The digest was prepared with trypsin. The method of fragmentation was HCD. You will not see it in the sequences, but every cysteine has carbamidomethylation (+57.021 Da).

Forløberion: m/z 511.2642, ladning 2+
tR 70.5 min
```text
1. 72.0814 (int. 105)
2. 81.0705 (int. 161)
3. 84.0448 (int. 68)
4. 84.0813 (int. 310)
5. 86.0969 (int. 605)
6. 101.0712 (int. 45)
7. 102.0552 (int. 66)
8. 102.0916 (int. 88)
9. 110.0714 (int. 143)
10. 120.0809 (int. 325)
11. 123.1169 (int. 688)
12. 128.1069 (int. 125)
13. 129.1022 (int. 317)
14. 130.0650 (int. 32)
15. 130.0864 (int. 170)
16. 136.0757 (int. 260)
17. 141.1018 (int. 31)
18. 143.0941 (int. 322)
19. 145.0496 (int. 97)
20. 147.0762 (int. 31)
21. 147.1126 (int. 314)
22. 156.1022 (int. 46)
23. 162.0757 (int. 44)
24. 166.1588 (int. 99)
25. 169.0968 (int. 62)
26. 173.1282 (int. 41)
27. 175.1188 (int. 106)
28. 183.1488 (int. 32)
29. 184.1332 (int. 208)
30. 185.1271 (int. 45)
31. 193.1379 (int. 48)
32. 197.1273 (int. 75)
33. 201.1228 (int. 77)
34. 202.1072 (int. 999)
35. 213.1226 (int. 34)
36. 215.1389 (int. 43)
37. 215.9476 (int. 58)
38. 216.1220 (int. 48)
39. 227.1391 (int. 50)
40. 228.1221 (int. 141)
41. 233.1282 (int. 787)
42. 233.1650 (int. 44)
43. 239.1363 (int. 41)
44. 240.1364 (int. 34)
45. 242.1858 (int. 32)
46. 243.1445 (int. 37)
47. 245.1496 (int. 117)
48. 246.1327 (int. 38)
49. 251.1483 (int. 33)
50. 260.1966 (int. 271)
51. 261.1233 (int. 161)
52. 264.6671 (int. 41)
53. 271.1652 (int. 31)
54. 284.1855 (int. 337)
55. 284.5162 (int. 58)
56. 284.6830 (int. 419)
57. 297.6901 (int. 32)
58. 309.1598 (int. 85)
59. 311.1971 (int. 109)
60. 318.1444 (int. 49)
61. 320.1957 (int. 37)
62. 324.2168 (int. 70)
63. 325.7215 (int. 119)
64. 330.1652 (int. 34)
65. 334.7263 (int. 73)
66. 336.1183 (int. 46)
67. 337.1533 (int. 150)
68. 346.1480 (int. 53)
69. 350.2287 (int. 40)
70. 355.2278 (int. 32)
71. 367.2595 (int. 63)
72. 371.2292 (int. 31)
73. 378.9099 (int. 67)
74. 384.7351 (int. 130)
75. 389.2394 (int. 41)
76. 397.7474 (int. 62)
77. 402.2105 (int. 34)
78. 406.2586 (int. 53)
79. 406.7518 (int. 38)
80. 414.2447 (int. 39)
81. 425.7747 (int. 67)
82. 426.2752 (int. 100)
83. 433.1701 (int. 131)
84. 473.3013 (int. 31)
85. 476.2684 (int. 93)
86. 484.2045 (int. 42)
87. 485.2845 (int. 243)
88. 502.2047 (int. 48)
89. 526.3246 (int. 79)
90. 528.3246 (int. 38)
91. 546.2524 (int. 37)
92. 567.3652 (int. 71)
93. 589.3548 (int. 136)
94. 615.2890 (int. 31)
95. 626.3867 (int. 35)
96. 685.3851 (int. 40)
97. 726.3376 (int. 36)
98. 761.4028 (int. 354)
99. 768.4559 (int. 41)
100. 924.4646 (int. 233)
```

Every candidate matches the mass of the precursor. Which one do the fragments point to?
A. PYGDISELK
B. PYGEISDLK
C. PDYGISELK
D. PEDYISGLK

Answer: A, PYGDISELK.

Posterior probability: 99%
Marked peaks: 84.0448 [imm. E-H2O], 84.0813 [imm. K-NH3], 86.0969 [imm. L/I], 102.0552 [imm. E], 129.1022 [y1-H2O], 130.0864 [y1-NH3], 136.0757 [imm. Y], 147.1126 [y1], 233.1282 [a2], 242.1858 [y2-H2O], 260.1966 [y2], 261.1233 [b2], 318.1444 [b3], 330.1652 [ISE internal], 336.1183 [YGD internal], 371.2292 [y3-H2O], 389.2394 [y3], 433.1701 [b4], 476.2684 [y4], 546.2524 [b5], 589.3548 [y5], 761.4028 [y7], 924.4646 [y8]